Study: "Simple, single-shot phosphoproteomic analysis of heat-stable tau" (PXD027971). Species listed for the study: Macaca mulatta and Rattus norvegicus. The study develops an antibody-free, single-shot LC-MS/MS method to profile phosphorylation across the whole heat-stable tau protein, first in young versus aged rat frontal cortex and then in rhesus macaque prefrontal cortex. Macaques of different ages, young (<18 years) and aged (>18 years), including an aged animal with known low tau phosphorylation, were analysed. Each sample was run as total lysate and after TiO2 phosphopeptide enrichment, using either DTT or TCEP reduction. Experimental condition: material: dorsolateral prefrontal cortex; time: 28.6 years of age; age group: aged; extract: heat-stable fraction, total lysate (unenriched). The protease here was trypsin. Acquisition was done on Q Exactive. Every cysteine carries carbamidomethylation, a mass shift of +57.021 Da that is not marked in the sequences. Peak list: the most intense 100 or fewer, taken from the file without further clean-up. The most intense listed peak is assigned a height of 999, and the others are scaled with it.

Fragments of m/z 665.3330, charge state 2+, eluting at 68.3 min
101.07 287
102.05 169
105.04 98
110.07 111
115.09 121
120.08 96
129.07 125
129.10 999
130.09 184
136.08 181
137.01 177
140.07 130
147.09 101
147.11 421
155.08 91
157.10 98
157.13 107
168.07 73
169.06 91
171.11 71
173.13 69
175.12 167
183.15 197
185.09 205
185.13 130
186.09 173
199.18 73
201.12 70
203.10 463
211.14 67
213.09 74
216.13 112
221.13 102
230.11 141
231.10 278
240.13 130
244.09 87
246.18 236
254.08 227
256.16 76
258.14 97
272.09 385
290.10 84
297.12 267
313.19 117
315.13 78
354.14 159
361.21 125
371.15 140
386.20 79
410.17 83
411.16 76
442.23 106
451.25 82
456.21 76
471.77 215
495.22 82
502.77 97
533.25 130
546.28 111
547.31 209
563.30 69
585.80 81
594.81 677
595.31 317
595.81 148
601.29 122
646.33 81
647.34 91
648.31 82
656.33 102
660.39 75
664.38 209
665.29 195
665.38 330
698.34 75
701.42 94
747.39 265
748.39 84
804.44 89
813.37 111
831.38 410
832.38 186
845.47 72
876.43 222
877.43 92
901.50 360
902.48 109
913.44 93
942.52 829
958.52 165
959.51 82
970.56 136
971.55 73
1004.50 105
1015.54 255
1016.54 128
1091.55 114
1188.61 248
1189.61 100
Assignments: 129.10 y1-H2O; 147.11 y1; 901.50 y9; 101.07 immonium Q; 297.12 b3-H2O; 1015.54 y11; 246.18 y2; 547.31 y5; 130.09 y1-NH3; 102.05 a1; 958.52 y10; 354.14 b4-H2O; 240.13 internal GSI-H2O; 1016.54 y11 isotope; 361.21 y3; 442.23 internal PGSIS; 656.33 precursor-H2O^2+; 258.14 internal GSI; 169.06 b2-H2O; 804.44 y8; 451.25 y9^2+; 959.51 y10 isotope; 315.13 b3; 411.16 b5-H2O; 660.39 y6; 563.30 y12-H2O^2+
Candidate: EGQGGPGSISVDVK
Assignment confidence: very high, 99%
Modified residues: none | Monoisotopic mass: 1328.6572 Da | Intensity explained: 30% | Backbone bonds with an ion: 9 of 13 | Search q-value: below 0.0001 | Species: Macaca mulatta | Precursor neutral mass: 1328.651 Da